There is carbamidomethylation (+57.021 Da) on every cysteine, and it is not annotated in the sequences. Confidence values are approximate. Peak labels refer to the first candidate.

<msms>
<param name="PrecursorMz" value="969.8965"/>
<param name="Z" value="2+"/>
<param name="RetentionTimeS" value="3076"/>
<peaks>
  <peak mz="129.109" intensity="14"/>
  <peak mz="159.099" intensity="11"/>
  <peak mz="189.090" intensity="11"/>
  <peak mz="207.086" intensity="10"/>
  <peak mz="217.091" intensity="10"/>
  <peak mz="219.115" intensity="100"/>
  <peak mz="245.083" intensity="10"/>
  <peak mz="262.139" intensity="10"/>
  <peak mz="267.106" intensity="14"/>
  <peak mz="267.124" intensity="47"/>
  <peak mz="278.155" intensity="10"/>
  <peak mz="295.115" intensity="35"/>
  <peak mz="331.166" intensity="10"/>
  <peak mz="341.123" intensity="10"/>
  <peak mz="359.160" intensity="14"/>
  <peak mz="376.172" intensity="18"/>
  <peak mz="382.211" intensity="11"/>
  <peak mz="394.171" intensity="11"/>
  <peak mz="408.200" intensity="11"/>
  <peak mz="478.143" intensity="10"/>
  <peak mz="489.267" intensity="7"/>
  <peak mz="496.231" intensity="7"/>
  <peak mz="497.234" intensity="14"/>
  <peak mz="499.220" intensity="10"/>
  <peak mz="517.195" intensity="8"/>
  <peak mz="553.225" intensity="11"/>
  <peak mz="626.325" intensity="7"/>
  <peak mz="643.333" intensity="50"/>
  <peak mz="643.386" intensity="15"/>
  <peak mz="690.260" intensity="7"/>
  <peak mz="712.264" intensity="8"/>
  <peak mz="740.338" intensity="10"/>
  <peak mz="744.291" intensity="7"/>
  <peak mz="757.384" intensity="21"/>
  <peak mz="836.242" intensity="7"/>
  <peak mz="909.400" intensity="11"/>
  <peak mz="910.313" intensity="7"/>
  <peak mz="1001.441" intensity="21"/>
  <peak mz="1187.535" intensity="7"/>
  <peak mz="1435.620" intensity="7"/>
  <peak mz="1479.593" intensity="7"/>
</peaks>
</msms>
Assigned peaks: 262.139 y2; 376.172 y3; 489.267 y4; 643.333 y6; 757.384 y7; 1001.441 y9; 1187.535 y10; 295.115 b2; 394.171 b3; 359.160 y3-NH3; 626.325 y6-NH3; 740.338 y7-NH3; 267.124 a2; 382.211 internal NPGI; 497.234 internal PGIND
Suggested sequence: YMVENDWEDNPGINDK
Reliability: 99%
Alternatives: none
Calculated mass: 1937.8102 Da
Bonds covered: 9 of 15
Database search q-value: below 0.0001
Neutral mass: 1937.778 Da
Residues the ladder does not order: Y1-M2, E4-D6, E8-D9, P11-G12, D15-K16

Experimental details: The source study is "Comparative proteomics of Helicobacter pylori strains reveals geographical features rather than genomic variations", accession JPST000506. Experimental condition: organism: Helicobacter pylori. Protein digestion was performed with trypsin.